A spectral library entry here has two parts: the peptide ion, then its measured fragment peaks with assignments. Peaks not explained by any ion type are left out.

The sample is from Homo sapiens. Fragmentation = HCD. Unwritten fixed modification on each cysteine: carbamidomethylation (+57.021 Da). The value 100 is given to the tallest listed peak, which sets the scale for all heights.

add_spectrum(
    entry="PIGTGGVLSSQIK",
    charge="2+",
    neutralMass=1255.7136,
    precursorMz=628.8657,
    mz=[183.150, 1046.588, 211.145, 675.409, 562.325, 888.525, 475.291, 268.167, 831.498, 989.574, 147.113, 1159.689, 1028.569, 351.205, 774.465, 130.086, 327.204, 260.199, 370.249, 129.103, 216.098, 303.132],
    I=[100, 80, 25, 24, 21, 19, 13, 11, 11, 9, 6, 5, 5, 5, 4, 4, 4, 4, 3, 3, 3, 3],
    ion=["a2", "y11", "b2", "y6", "y5", "y9", "y4", "b3", "y8", "y10", "y1", "y12", "y11-H2O", "b4-H2O", "y7", "y1-NH3", "int(GGVL)", "y2", "y3-H2O", "y1-H2O", "int(SQ)", "int(SSQ)"]
)
Probability: 99%

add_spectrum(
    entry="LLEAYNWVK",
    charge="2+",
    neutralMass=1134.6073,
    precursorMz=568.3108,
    mz=[199.181, 909.448, 227.176, 780.409, 709.370, 243.134, 891.428, 147.113, 432.260, 136.076, 529.274, 215.139, 246.181, 356.216, 130.086],
    I=[100, 68, 43, 20, 12, 9, 4, 4, 3, 3, 3, 3, 2, 2, 2],
    ion=["a2", "y7", "b2", "y6", "y5", "int(LE)", "y7-H2O", "y1", "y3", "immonium Y", "y4-NH3", "int(LE-CO)", "y2", "b3", "y1-NH3"]
)
Probability: 99%

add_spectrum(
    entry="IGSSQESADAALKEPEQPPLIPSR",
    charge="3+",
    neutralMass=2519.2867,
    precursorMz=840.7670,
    mz=[779.478, 1133.634, 390.241, 359.202, 1024.524, 960.015, 682.427, 227.103, 1262.672, 216.098, 445.266, 881.479, 228.134, 823.467, 567.318, 355.160, 198.087, 835.097, 871.422, 171.113, 695.891, 880.982, 1390.765, 1132.079, 1017.445, 1204.098, 1088.564, 1130.525, 907.534, 258.108, 258.144],
    I=[100, 72, 66, 38, 35, 34, 29, 22, 20, 19, 18, 17, 17, 16, 15, 15, 15, 15, 14, 14, 13, 12, 12, 12, 12, 10, 7, 7, 7, 6, 6],
    ion=["y7", "y10", "y7^2", "y3", "y19^2", "y18^2", "y6", "int(EP)", "y11", "int(SQ)", "y8-H2O^2", "y16^2+i", "y4-NH3^2", "y15^2", "y10^2", "int(PEQ)", "int(SQ-H2O)", "prec-NH3^3", "b17^2", "b2", "y12^2", "y16^2", "y12", "y21^2", "b11", "y23^2", "y20^2", "b12", "y8", "int(QE)", "b3"]
)
Probability: 99%